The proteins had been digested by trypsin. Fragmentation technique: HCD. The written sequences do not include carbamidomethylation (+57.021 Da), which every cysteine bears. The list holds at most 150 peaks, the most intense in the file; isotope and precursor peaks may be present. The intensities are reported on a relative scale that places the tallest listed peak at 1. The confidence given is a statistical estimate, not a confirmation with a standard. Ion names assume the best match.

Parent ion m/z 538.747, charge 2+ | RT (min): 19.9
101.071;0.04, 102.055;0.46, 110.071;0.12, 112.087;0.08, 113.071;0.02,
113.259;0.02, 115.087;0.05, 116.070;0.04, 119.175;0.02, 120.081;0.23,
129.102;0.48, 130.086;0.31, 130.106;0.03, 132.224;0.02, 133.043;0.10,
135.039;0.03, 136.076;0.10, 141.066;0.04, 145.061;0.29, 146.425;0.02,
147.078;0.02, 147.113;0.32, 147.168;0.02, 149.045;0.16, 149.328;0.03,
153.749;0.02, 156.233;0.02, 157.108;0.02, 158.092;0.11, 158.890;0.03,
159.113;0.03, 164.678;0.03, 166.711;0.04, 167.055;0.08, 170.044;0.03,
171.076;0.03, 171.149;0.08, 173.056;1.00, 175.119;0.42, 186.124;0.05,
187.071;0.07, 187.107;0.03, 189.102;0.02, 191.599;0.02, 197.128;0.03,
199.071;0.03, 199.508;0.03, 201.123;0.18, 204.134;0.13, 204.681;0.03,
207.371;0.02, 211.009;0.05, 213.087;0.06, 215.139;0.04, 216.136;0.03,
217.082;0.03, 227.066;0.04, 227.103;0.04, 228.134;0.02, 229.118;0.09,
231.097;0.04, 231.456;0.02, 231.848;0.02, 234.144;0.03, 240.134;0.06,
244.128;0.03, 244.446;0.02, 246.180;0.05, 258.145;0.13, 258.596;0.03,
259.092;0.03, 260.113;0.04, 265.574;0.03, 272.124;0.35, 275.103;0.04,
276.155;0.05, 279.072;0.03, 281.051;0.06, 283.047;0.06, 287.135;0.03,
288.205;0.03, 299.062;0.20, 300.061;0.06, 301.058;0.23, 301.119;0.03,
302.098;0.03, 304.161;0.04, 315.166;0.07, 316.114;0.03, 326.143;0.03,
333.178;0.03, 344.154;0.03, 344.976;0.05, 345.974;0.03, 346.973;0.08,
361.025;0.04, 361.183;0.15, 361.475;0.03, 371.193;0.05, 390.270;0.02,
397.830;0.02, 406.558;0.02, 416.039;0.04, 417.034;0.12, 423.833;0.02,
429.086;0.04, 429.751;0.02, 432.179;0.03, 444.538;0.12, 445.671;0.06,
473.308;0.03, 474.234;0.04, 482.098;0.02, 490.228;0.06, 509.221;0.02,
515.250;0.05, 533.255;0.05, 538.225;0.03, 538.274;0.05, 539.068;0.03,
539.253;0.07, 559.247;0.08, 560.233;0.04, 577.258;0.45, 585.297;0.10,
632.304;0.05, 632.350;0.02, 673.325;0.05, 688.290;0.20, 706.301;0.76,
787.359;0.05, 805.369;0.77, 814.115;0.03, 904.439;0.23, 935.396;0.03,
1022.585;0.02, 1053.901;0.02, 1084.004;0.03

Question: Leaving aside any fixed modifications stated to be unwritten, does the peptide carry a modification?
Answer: Yes, it is modified: carbamylation on the N-terminus.

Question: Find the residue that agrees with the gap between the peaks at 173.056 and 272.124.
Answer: The distance between the peaks is 99.068, which fits the residue mass of valine (V), 99.068.

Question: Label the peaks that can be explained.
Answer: 175.12 is y1 +R; 304.16 is y2 +E; 361.18 is y3 +G; 490.23 is y4 +E; 577.26 is y5 +S; 706.30 is y6 +E; 805.37 is y7 +V; 904.44 is y8 +V; 173.06 is b1 +[+43.0058]-E; 272.12 is b2 +V; 371.19 is b3 +V; 157.11 is y1-H2O; 158.09 is y1-NH3; 287.14 is y2-NH3; 344.15 is y3-NH3; 559.25 is y5-H2O; 560.23 is y5-NH3; 688.29 is y6-H2O; 787.36 is y7-H2O; 145.06 is a1; 244.13 is a2; 187.07 is internal EG; 199.07 is internal ES-H2O; 201.12 is internal VE-CO; 217.08 is internal ES; 229.12 is internal VE; 316.11 is internal EGE; 102.06 is immonium E; 112.09 is immonium R-NH3

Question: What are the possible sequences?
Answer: [+43.0058]-EVVESEGER
Estimated confidence: high, 99%